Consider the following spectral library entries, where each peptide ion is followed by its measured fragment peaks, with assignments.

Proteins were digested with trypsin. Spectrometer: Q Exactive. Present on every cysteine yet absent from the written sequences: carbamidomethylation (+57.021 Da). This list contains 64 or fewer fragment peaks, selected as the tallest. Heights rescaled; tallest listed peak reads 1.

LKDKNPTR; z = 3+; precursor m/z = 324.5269
102.915	0.024
116.071	0.034
129.103	1.000
175.120	0.360 (y(1)+)
187.114	0.108 (y(3)++)
191.082	0.034
199.108	0.049 (int PT)
206.102	0.048
208.109	0.043
209.093	0.111
218.614	0.034
226.119	0.210
227.107	0.048
244.130	0.070 (int KD)
259.141	0.034 (y(2)-NH3+)
276.168	0.163 (y(2)+)
308.705	0.031
311.185	0.027
327.206	0.030
341.147	0.029
356.194	0.073 (y(3)-NH3+)
358.175	0.033 (int DKN)
373.220	0.751 (y(3)+)
429.745	0.046 (y(7)++)
444.378	0.042
444.433	0.056
468.259	0.061
469.242	0.072
487.263	0.226 (y(4)+)
578.321	0.038
615.358	0.125 (y(5)+)
730.384	0.230 (y(6)+)
965.423	0.044
Reliability: 0.99

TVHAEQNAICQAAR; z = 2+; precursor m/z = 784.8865
110.071	1.000 (imm H)
110.256	0.035
129.102	0.045
173.129	0.202 (a(2)+)
174.108	0.038
175.120	0.144 (y(1)+)
181.109	0.163 (int HA-CO)
209.104	0.315 (int HA)
230.759	0.036
246.155	0.042 (y(2)+)
280.850	0.035
320.136	0.070
320.174	0.046 (b(3)-H2O+)
320.947	0.032
336.166	0.055
338.182	0.282 (b(3)+)
345.290	0.045
388.298	0.034
605.284	0.083 (y(5)+)
684.822	0.282 (y(12)++)
760.102	0.058
789.400	0.105 (y(7)+)
837.112	0.062
903.439	0.140 (y(8)+)
1031.503	0.388 (y(9)+)
1086.767	0.083
1160.541	0.403 (y(10)+)
1231.581	0.910 (y(11)+)
1368.582	0.089
Reliability: 0.99

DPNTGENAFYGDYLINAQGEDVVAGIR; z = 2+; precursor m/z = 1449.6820
119.958	0.110
120.081	0.109 (imm F)
123.263	0.117
141.833	0.097
143.323	0.105
175.119	0.350 (y(1)+)
212.104	0.232 (int PN)
213.088	0.153 (b(2)+)
262.621	0.098
291.011	0.109
313.151	0.172 (int PNT)
327.133	0.132 (b(3)+)
345.225	0.189 (y(3)+)
389.753	0.120
416.262	0.312 (y(4)+)
428.179	0.145 (b(4)+)
442.460	0.279
499.216	0.123 (int PNTGE)
515.324	0.177 (y(5)+)
596.227	0.175 (b(6)-H2O+)
614.399	0.775 (y(6)+)
729.429	0.174 (y(7)+)
782.298	0.170 (b(8)-NH3+)
915.488	0.335 (y(9)+)
948.129	0.143
1114.589	0.259 (y(11)+)
1228.624	1.000 (y(12)+)
1341.712	0.205 (y(13)+)
1454.751	0.175
1617.828	0.204
1862.380	0.195
1952.961	0.231 (y(18)+)
2638.511	0.225
2860.315	0.228
Reliability: 0.99

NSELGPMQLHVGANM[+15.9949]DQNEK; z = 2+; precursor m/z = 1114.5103
102.055	0.245 (imm E)
110.072	0.090 (imm H)
110.733	0.052
127.086	0.051 (int GP-CO)
129.102	0.231 (y(1)-H2O+)
130.087	0.085 (y(1)-NH3+)
147.113	0.231 (y(1)+)
155.082	0.077 (int GP)
184.073	0.058 (b(2)-H2O+)
185.057	0.133 (b(2)-NH3+)
201.124	0.064
202.083	1.000 (b(2)+)
217.083	0.059 (int SE)
223.155	0.076 (int LH-CO)
244.092	0.068 (int DQ)
250.519	0.060
251.152	0.057 (int LH)
258.145	0.230 (y(2)-H2O+)
259.450	0.059
276.156	0.105 (y(2)+)
313.116	0.372 (b(3)-H2O+)
314.099	0.100 (b(3)-NH3+)
316.187	0.100
331.127	0.683 (b(3)+)
350.218	0.093 (int LHV)
357.159	0.275 (int PMQ)
390.199	0.279 (y(3)+)
414.182	0.084 (int GPMQ)
418.842	0.071
434.239	0.070
470.244	0.108 (int PMQL)
483.226	0.124 (b(5)-H2O+)
501.230	0.399 (b(5)+)
518.259	0.177 (y(4)+)
527.268	0.121
646.287	0.072
706.365	0.131
721.562	0.103
763.391	0.156
784.236	0.095
830.362	0.091 (y(7)-CH4SO+)
847.479	0.225
958.414	0.457
1006.885	0.088
1022.431	0.141 (y(9)+)
1023.422	0.099
1057.495	0.126 (y(19)++)
1058.477	0.117
1107.517	0.185 (b(10)+)
1122.515	0.101
1194.545	0.366
1258.522	0.122
2119.341	0.135
Reliability: 0.99

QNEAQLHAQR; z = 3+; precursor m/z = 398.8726
101.071	0.252 (a(1)+)
102.055	0.086 (imm E)
110.060	0.046
110.072	1.000 (imm H)
129.103	0.385
130.087	0.091
136.075	0.034
155.081	0.039
175.119	0.409 (y(1)+)
181.061	0.264
183.077	0.164
192.497	0.046
197.130	0.047
200.104	0.073 (int AQ)
209.057	0.088
209.104	0.077 (int HA)
223.154	0.056 (int LH-CO)
225.098	0.079 (b(2)-H2O+)
226.083	0.106 (b(2)-NH3+)
251.151	0.076 (int LH)
252.098	0.054
256.142	0.410 (y(4)++)
303.178	0.197 (y(2)+)
310.103	0.103
312.682	0.077 (y(5)++)
338.829	0.047
362.185	0.064
363.132	0.099
367.708	0.052
374.217	0.662 (y(3)+)
425.180	0.056 (b(4)-H2O+)
442.205	0.057
443.598	0.110
494.247	0.057 (y(4)-NH3+)
511.277	0.710 (y(4)+)
536.248	0.080
539.798	0.062
553.240	0.097 (b(5)-H2O+)
624.357	0.215 (y(5)+)
625.351	0.056
735.394	0.227 (y(6)-NH3+)
735.967	0.062
862.940	0.087
Reliability: 0.99